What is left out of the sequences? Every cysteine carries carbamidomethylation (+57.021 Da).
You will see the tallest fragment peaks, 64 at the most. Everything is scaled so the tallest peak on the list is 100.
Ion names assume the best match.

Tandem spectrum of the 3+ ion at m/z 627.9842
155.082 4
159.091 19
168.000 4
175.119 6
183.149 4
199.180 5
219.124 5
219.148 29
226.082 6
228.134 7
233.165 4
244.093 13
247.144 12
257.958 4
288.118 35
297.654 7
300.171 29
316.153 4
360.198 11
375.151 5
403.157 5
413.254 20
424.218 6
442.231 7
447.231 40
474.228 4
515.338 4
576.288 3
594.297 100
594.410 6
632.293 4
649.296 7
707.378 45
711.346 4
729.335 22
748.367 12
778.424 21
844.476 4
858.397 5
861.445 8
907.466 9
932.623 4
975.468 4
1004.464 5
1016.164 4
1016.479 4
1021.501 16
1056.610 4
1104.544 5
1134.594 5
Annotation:
y1	175.119
y3	360.198
y4	447.231
y5	594.297
y5(2+)	297.654
y6	707.378
y7	778.424
y8	907.466
y9	1021.501
y10	1134.594
b2	247.144
b5	649.296
b6	748.367
b7	861.445
b9	1104.544
y5-18	576.288
y9-17	1004.464
a2	219.148
int NE-18	226.082
int IN	228.134
int NE	244.093
int TDV	316.153
int DVIN	442.231
immonium W	159.091
Shortlist:
  VFWTDVINEAIFSANR: 0.99
PTMs: none | Monoisotopic mass: 1880.9421 Da | Bond coverage: 11 of 15 | Neutral mass: 1880.931 Da

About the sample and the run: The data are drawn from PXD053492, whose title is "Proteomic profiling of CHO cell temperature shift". organism=Cricetulus griseus. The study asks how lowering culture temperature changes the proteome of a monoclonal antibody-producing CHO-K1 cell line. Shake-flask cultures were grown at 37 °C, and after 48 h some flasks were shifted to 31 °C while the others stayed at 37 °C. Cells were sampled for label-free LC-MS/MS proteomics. Sample details: strain: CHO-K1 (monoclonal antibody producing); material: cells; medium: SFM-II; treatment: temperature shift to 31 °C. The peptides result from digestion with trypsin. MS instrument: Orbitrap Eclipse | fragmentation: HCD.